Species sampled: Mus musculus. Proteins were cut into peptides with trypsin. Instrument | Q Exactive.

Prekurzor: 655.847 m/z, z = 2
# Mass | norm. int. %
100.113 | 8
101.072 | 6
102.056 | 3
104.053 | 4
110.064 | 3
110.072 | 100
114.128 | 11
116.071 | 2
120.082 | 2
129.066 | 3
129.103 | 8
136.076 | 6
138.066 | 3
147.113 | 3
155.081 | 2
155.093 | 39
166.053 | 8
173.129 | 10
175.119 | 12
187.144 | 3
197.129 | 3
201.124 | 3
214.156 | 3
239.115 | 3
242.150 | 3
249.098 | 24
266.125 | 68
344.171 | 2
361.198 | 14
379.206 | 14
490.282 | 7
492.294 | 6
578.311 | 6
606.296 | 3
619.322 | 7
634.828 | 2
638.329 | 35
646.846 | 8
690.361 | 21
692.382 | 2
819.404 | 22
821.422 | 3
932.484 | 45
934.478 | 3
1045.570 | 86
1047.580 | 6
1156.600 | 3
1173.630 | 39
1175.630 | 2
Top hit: HQLLEAEMLAR
How sure: very high, 99%
PTMs: none | Elemental formula: C56H95N17O17S | Intensity explained: 75% | Observed mass: 1309.679 Da | Residues whose order the peaks leave open: M8-A10
Interpreted peaks:
m/z 175.119: y_1
m/z 490.282: y_4
m/z 619.322: y_5
m/z 690.361: y_6
m/z 819.404: y_7
m/z 932.484: y_8
m/z 1045.570: y_9
m/z 1173.630: y_10
m/z 266.125: b_2
m/z 379.206: b_3
m/z 492.294: b_4
m/z 692.382: b_6
m/z 821.422: b_7
m/z 1156.600: y_10-NH3
m/z 578.311: y_10-H2O^2
m/z 249.098: b_2-NH3
m/z 361.198: b_3-H2O
m/z 646.846: parent-H2O^2
m/z 214.156: internal-QL-CO
m/z 242.150: internal-QL
m/z 101.072: Imm-Q
m/z 102.056: Imm-E
m/z 104.053: Imm-M
m/z 110.072: Imm-H